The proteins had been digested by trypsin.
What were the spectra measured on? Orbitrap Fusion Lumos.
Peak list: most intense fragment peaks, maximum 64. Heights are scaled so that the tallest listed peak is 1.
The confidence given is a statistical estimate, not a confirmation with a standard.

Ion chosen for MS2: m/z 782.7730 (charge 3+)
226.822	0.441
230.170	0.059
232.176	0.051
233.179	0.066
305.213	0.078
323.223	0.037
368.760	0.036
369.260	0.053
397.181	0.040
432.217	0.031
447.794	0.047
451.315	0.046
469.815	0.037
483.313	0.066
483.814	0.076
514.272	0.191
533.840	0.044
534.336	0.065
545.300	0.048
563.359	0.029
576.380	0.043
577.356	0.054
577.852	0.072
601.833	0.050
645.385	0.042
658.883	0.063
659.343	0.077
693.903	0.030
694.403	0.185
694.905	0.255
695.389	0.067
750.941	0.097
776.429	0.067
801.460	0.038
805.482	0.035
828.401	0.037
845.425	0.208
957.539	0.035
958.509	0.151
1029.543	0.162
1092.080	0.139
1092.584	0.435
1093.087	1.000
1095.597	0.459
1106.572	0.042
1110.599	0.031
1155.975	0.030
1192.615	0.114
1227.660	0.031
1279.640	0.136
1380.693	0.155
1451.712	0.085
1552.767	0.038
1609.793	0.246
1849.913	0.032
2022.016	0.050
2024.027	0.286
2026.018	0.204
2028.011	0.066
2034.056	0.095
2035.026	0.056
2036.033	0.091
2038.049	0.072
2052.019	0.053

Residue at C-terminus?
R (arginine).

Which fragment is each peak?
432.217: y3 +QER | 545.300: y4 +L | 659.343: y5 +N | 845.425: y6 +W | 958.509: y7 +I | 1029.543: y8 +A | 1192.615: y9 +Y | 1279.640: y10 +S | 1380.693: y11 +T | 1451.712: y12 +A | 1552.767: y13 +T | 1609.793: y14 +G | 369.260: b1^2+ +[+304.2071]-K[+304.2071] | 483.814: b4^2+ +GTA | 534.336: b5^2+ +T | 577.852: b6^2+ +S | 694.905: b8^2+ +YA | 828.401: y6-NH3 | 305.213: whole tag

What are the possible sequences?
[+304.2071]-K[+304.2071]GTATSYAIWNLQER
Chance of being right: 0.99
Runners-up: none

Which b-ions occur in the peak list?
b1, b4, b5, b6 and b8.

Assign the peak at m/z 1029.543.
The identity of the m/z 1029.543 peak is y8: the last 8 residues (AIWNLQER), charge 1+.